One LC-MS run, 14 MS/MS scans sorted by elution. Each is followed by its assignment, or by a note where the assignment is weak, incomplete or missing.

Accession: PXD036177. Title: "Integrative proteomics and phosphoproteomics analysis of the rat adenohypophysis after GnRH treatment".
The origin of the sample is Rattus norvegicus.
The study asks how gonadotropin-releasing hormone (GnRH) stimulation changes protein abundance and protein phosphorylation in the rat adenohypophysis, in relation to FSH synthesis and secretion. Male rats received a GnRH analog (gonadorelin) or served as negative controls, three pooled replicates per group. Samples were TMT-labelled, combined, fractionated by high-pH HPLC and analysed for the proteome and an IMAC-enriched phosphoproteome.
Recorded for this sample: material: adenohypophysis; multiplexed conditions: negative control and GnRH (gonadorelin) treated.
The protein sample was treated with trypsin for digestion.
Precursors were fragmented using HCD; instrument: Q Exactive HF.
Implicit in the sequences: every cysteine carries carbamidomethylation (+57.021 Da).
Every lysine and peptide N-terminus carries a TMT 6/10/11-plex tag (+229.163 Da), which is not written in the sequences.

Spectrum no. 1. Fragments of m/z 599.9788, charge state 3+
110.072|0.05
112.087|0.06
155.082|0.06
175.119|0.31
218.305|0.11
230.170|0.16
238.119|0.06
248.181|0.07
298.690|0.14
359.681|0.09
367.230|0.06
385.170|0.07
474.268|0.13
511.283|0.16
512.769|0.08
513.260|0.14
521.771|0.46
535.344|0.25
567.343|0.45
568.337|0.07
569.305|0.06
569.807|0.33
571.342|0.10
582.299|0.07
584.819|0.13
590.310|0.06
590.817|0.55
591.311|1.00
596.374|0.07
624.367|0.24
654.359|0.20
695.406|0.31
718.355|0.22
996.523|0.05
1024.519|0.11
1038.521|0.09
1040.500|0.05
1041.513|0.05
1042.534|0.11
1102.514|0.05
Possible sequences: {"HSGIAPGTEPM(ox)PTTR isolated at M+1": "85%", "HSGIAPGTEP(ox)MPTTR isolated at M+1": "10%"}
Monoisotopic mass: 1795.9090 Da
Explained peaks for the leading candidate: {"695.406": "b(5)", "175.119": "y(1)", "624.367": "b(4)", "718.355": "y(6)", "654.359": "y(6)-CH4SO", "511.283": "b(3)", "230.170": "whole tag", "474.268": "y(4)", "1038.521": "y(10)-CH4SO", "359.681": "y(6) 2+", "596.374": "a(4)", "385.170": "internal PGTE", "112.087": "R-NH3 immonium", "367.230": "b(1)", "1102.514": "y(10)", "110.072": "H immonium"}

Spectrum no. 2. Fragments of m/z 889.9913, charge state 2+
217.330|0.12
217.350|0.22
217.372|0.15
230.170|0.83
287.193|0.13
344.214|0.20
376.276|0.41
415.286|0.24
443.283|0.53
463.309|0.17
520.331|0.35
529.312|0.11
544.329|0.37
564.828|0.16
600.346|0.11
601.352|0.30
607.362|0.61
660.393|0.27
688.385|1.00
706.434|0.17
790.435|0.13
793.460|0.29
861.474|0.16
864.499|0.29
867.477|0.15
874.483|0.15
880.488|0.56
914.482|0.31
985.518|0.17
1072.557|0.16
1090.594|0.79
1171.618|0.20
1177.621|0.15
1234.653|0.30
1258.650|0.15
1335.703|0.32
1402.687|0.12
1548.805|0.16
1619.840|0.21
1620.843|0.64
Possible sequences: {"GGVTGSPEASVSGSK isolated at M+1": "99%"}
Monoisotopic mass: 1776.9623 Da; Protein match: AHNAK nucleoprotein (Ahnak, A0ABK0LFP9)
Explained peaks: {"688.385": "b(6)", "230.170": "whole tag", "1090.594": "y(9)", "607.362": "y(4)", "880.488": "prec-H2O 2+", "443.283": "b(3)", "376.276": "y(1)", "544.329": "b(4)", "520.331": "y(3)", "1335.703": "y(12)", "914.482": "b(8)", "1234.653": "y(11)", "601.352": "b(5)", "793.460": "y(6)", "864.499": "y(7)", "660.393": "a(6)", "415.286": "a(3)", "1171.618": "b(11)", "344.214": "b(2)", "463.309": "y(2)", "706.434": "y(5)", "985.518": "b(9)", "1072.557": "b(10)", "1177.621": "y(10)", "1258.650": "b(12)", "287.193": "b(1)", "1402.687": "b(14)"}

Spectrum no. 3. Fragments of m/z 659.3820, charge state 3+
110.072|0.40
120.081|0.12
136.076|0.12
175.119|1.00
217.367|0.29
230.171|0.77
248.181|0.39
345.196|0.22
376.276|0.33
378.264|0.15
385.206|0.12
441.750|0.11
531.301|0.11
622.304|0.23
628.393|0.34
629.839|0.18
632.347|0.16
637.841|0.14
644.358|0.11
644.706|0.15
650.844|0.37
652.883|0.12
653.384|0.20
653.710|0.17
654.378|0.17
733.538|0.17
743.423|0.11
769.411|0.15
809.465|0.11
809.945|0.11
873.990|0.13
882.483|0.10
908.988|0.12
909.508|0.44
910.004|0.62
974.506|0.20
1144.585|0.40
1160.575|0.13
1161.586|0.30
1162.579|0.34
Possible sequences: {"EAIEGTYIDKK + a sodium ion in place of a proton (+21.982 Da) (site open)": "40%", "none of these": "60%"}
Explained peaks: {"230.171": "whole tag", "376.276": "y(1)", "653.384": "prec-H2O 3+", "653.710": "prec-NH3 3+", "733.538": "y(2)", "654.378": "b(4)-H2O", "652.883": "y(7) 2+", "136.076": "Y immonium", "644.358": "y(7)-NH3 2+", "809.465": "y(10) 2+"}

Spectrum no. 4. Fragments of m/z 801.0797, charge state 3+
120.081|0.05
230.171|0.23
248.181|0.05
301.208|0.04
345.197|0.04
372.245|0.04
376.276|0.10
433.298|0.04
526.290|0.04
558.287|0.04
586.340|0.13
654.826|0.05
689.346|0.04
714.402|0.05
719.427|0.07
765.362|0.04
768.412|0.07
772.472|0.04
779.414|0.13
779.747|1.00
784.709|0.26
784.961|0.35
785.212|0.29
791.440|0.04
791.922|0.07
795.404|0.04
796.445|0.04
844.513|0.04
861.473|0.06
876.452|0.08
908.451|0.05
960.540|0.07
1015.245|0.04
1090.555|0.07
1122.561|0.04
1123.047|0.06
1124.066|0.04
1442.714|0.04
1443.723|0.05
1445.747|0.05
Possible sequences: {"AAVDAGFVPNDM(ox)QVGQTGK and a sodium ion in place of a proton (+21.982 Da), position not fixed by the fragments": "90%"}
Protein match: Electron transfer flavoprotein subunit alpha, mitochondrial (Etfa, P13803)
Explained peaks: {"779.747": "prec-CH4SO 3+", "230.171": "whole tag", "586.340": "b(4)", "376.276": "y(1)", "876.452": "y(15)-CH4SO 2+", "719.427": "y(5)", "960.540": "b(8)", "861.473": "b(7)", "908.451": "y(15) 2+", "120.081": "F immonium", "714.402": "b(6)", "372.245": "b(2)", "301.208": "b(1)", "433.298": "y(2)", "795.404": "prec-NH3 3+"}

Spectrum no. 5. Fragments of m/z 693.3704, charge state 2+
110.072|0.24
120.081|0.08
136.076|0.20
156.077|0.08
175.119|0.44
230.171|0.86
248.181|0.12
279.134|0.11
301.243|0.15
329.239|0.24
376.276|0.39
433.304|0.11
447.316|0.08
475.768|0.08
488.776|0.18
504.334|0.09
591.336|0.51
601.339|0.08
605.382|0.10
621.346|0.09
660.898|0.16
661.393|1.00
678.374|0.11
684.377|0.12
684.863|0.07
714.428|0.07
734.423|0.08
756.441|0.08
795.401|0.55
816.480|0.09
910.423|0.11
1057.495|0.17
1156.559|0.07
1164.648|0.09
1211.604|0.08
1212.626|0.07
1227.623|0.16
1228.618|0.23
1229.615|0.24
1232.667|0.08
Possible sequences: {"VFN(deam)YNTLER": "98%"}
Monoisotopic mass: 1384.7190 Da; Precursor error: +5.2 ppm; Protein match: Coatomer subunit beta' (Copb2, O35142)
Explained peaks: {"230.171": "whole tag", "795.401": "y(6)", "591.336": "b(3)", "175.119": "y(1)", "329.239": "b(1)", "136.076": "Y immonium", "1057.495": "y(8)", "301.243": "a(1)", "910.423": "y(7)", "120.081": "F immonium", "1211.604": "b(8)"}

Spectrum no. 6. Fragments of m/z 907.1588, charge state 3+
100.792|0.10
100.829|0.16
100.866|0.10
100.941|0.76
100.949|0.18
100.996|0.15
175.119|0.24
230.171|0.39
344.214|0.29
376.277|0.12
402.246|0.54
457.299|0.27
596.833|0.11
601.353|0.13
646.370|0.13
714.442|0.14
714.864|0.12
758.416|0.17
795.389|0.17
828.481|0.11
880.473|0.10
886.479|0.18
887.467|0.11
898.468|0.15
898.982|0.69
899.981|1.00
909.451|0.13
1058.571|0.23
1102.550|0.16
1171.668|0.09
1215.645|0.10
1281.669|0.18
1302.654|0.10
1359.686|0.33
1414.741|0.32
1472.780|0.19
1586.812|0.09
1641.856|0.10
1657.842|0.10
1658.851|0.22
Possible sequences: {"EKEEFAVPENSTVQQFK plus a sodium ion in place of a proton (+21.982 Da), site not determined": "40%", "ITGRCSEGSDVKTGWIIPER": "5%", "none of these": "55%"}
Explained peaks for the leading candidate: {"230.171": "whole tag", "646.370": "b(7) 2+", "714.864": "y(10) 2+", "376.277": "y(1)", "596.833": "b(6) 2+", "828.481": "b(3)-NH3"}

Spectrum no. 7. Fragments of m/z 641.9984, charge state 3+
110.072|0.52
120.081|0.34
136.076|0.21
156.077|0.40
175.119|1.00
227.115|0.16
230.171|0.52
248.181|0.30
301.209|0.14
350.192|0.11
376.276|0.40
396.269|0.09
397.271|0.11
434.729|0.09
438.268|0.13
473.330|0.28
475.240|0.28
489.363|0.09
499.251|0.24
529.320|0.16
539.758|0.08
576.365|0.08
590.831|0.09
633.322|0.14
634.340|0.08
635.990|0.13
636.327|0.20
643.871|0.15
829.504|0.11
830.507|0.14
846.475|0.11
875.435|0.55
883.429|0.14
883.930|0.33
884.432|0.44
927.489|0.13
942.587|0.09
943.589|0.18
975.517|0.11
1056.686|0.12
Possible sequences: {"AHFNLDESGVLSLDR plus a sodium ion in place of a proton (+21.982 Da), site not determined": "40%", "none of these": "60%"}
Explained peaks: {"175.119": "y(1)", "875.435": "b(14) 2+", "230.171": "whole tag", "110.072": "H immonium", "120.081": "F immonium", "499.251": "y(9) 2+", "636.327": "prec-NH3 3+", "301.209": "b(1)", "635.990": "prec-H2O 3+", "927.489": "b(6)", "438.268": "b(2)", "846.475": "y(8)", "350.192": "b(4) 2+", "539.758": "b(7) 2+"}

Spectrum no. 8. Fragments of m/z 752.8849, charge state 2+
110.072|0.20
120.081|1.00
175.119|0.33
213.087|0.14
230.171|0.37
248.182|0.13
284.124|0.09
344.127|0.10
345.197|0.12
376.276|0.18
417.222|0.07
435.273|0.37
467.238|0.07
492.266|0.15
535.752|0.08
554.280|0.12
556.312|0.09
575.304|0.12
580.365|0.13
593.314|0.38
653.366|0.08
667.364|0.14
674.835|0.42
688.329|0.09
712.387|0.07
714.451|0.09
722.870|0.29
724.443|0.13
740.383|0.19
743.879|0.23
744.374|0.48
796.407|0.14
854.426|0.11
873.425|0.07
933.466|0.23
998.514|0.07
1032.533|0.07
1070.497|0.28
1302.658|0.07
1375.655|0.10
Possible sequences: no peptide assigned

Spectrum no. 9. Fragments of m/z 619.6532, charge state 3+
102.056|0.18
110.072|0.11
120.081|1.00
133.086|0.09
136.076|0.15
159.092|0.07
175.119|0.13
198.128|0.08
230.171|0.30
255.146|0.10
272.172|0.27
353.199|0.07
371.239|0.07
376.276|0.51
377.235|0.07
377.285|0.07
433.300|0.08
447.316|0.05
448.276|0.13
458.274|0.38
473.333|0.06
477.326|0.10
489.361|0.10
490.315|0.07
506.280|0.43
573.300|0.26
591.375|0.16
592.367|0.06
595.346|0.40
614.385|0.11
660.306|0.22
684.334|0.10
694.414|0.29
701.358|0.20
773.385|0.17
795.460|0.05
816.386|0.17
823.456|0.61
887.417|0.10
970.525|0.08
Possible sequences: {"FAFVEFADQN(deam)SVPR": "99%"}
Monoisotopic mass: 1855.9308 Da; Precursor error: +3.8 ppm
Explained peaks: {"120.081": "F immonium", "823.456": "b(5)", "595.346": "b(3)", "458.274": "y(4)", "230.171": "whole tag", "694.414": "b(4)", "272.172": "y(2)", "573.300": "y(5)", "701.358": "y(6)", "102.056": "E immonium", "816.386": "y(7)", "175.119": "y(1)", "448.276": "b(2)", "887.417": "y(8)", "684.334": "y(6)-NH3", "255.146": "y(2)-NH3", "970.525": "b(6)", "371.239": "y(3)", "377.235": "b(1)", "795.460": "a(5)"}

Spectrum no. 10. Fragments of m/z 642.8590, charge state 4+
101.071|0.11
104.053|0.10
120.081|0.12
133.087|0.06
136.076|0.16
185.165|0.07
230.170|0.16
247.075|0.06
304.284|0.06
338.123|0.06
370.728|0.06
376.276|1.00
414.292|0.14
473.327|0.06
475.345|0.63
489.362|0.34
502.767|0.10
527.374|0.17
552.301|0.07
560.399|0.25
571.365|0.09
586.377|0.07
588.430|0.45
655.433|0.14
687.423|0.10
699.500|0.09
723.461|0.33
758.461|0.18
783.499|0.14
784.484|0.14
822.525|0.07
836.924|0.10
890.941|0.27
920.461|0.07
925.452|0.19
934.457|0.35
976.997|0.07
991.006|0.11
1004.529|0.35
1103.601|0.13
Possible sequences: {"AILQQLGLNSTCDDSILVK + a sodium ion in place of a proton (+21.982 Da) (site open)": "40%", "none of these": "60%"}
Explained peaks: {"376.276": "y(1)", "475.345": "y(2)", "588.430": "y(3)", "527.374": "b(3)", "230.170": "whole tag", "655.433": "b(4)", "414.292": "b(2)", "783.499": "b(5)", "101.071": "Q immonium", "836.924": "y(13) 2+"}

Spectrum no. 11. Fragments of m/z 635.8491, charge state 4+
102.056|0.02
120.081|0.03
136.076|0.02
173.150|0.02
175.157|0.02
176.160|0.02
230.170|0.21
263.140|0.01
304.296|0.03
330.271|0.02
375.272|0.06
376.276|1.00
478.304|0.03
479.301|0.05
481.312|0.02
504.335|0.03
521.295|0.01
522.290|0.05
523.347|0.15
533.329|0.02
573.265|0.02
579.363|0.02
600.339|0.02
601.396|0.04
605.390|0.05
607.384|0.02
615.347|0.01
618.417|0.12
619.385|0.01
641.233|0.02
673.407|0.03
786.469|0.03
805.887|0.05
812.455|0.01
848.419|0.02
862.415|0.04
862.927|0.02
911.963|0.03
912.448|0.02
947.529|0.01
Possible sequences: {"LGGTIDDCELVEGLVLTQK with a sodium ion in place of a proton (+21.982 Da) (unlocalised)": "40%", "none of these": "60%"}
Explained peaks: {"376.276": "y(1)", "230.170": "whole tag", "605.390": "y(3)", "504.335": "y(2)", "786.469": "b(6)", "102.056": "E immonium"}

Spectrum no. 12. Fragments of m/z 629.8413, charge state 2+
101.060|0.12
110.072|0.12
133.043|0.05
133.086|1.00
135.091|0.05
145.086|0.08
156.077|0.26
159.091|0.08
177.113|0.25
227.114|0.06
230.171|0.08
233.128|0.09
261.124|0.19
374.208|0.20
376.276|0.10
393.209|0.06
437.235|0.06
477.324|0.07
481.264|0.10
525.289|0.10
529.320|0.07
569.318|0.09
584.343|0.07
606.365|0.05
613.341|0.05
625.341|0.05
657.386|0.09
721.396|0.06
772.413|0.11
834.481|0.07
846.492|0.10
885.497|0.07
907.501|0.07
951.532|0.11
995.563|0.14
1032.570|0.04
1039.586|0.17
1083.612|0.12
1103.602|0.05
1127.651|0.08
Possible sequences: {"LADLFGWAH": "90%"}
Monoisotopic mass: 1257.6709 Da; Precursor error: -2.3 ppm; Protein match: Gamma-adducin (Add3, Q62847)
Explained peaks: {"156.077": "y(1)", "110.072": "H immonium", "846.492": "b(6)", "230.171": "whole tag", "159.091": "W immonium", "529.320": "b(3)", "227.114": "y(2)", "1103.602": "b(8)", "1032.570": "b(7)"}

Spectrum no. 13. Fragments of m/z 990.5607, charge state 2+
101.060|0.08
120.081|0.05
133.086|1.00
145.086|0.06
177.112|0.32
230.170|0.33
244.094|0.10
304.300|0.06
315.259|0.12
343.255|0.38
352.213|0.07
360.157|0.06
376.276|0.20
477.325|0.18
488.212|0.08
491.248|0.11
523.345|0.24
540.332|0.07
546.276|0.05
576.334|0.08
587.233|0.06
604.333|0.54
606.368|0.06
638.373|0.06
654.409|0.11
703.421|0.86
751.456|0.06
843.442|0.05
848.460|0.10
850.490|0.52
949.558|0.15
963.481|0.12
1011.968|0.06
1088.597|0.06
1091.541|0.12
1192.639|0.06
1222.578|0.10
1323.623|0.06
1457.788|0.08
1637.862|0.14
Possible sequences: {"LPVDEEAFVIDFK": "99%"}
Monoisotopic mass: 1979.1021 Da; Precursor error: +2.4 ppm; Protein match: Peptidylglycine alpha-amidating monooxygenase (Pam, P14925)
Explained peaks: {"343.255": "b(1)", "230.170": "whole tag", "523.345": "y(2)", "376.276": "y(1)", "1637.862": "y(12)", "315.259": "a(1)", "654.409": "b(4)", "638.373": "y(3)", "751.456": "y(4)", "120.081": "F immonium"}

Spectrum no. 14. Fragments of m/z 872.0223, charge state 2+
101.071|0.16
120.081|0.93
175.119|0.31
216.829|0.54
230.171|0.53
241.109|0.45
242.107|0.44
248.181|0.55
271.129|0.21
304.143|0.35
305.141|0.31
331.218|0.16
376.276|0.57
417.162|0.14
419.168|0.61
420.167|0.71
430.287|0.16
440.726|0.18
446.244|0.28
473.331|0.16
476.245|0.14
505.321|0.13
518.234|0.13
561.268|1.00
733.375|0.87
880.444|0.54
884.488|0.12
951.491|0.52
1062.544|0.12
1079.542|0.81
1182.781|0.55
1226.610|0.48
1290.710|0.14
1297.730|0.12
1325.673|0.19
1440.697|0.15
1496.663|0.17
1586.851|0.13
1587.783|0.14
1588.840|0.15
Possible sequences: {"TDDPLLQLLQ(deam)K": "98%"}
Monoisotopic mass: 1742.0231 Da; Precursor error: +4.0 ppm; Protein match: m7GpppX diphosphatase (Dcps, Q8K4F7)
Explained peaks: {"561.268": "b(3)", "376.276": "y(1)", "1182.781": "y(8)", "230.171": "whole tag", "446.244": "b(2)", "101.071": "Q immonium", "331.218": "b(1)", "505.321": "y(2)", "884.488": "b(6)"}